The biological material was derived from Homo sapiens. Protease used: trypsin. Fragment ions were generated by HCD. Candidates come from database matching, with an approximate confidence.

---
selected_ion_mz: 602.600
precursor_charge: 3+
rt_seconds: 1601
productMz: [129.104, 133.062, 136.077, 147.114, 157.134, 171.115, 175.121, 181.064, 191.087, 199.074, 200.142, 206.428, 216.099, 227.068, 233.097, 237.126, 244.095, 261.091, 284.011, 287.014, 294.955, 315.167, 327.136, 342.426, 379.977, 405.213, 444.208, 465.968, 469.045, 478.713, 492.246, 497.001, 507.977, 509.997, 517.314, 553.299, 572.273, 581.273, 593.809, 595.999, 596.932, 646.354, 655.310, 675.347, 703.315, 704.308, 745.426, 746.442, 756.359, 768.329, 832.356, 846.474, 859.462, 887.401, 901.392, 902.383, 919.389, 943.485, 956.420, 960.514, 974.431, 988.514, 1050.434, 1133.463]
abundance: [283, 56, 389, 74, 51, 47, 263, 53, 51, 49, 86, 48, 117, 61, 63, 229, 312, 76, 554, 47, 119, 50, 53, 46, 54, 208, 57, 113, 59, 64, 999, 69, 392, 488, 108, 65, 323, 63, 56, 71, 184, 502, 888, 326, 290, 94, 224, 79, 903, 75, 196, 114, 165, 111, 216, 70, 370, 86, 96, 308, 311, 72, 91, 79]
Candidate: KADEQMESMTYSTER 99%
Elemental formula: C72H116N20O30S2; Theoretical neutral mass: 1804.7608 Da; Source protein: ATP-binding cassette sub-family B member 5 (ABCB5, Q2M3G0); Residues: 627-641; Species: Homo sapiens; Measured neutral mass: 1804.778 Da; Residues whose order the peaks leave open: K1-A2, T13-E14
Assigned peaks: 136.08 [imm. Y], 175.12 [y1], 200.14 [b2], 233.10 [MT internal], 261.09 [ME internal], 315.17 [b3], 405.21 [y3], 444.21 [b4], 478.71 [y8-H2O 2+], 492.25 [y4], 572.27 [b5], 655.31 [y5], 703.32 [b6], 756.36 [y6], 832.36 [b7], 887.40 [y7], 919.39 [b8], 956.42 [y8-H2O], 974.43 [y8], 1050.43 [b9], 1133.46 [b10-H2O]